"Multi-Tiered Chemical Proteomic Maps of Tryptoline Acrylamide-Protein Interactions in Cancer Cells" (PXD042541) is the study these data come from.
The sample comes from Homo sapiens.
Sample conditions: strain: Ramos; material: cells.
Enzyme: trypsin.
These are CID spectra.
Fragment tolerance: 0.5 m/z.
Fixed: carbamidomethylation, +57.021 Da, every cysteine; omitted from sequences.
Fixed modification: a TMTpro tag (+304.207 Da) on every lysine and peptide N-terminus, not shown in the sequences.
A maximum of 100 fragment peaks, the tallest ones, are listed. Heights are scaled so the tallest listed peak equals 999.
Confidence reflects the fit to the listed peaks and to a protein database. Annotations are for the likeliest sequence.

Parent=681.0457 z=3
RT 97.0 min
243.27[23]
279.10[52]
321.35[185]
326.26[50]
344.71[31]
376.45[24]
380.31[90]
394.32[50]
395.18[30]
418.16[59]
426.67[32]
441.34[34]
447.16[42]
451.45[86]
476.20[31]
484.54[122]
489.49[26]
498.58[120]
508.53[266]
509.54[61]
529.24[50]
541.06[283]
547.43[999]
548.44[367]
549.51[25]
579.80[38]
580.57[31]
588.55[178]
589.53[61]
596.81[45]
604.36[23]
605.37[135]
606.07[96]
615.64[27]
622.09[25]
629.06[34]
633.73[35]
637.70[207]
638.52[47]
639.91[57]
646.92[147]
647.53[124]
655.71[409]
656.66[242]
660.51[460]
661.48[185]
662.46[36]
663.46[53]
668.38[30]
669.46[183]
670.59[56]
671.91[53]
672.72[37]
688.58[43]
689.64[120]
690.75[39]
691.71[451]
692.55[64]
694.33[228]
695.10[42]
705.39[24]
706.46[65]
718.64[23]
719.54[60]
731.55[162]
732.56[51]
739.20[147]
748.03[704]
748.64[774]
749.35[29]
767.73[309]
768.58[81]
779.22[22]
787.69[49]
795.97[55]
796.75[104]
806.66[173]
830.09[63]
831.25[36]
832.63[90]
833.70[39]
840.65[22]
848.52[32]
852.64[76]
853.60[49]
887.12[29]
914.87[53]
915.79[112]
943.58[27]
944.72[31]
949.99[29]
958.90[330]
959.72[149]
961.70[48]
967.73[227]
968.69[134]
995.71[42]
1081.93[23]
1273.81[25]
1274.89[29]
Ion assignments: y5 at 547.43; y6 +I at 660.51; y7 +A at 731.55; y8 +T at 832.63; y9 +E at 961.70; b1 +A at 376.45; b2 +L at 489.49; b3 +V at 588.55; b4 +T at 689.64; b5 +Y at 852.64; b6 +D at 967.73; b6(2+) at 484.54; b7(2+) +L at 541.06; b8(2+) +E at 605.37; b9(2+) +T at 655.71; b10(2+) +A at 691.71; b11(2+) +I at 748.03; b12(2+) +P at 796.75; b9-18(2+) at 646.92; b11-18(2+) at 739.20; y5+i at 548.44; b3+i at 589.53; y6+i at 661.48; b4+i at 690.75; y7+i at 732.56; b5+i at 853.60; b6+i at 968.69
Possible peptides:
1. ALVTYDLETAIPSSTR (99%)
Chemical formula: C84[13C]7H150N20[15N]2O30
Mass error: +4.4 ppm
Intensity explained: 50%
Bonds covered: 12 of 15
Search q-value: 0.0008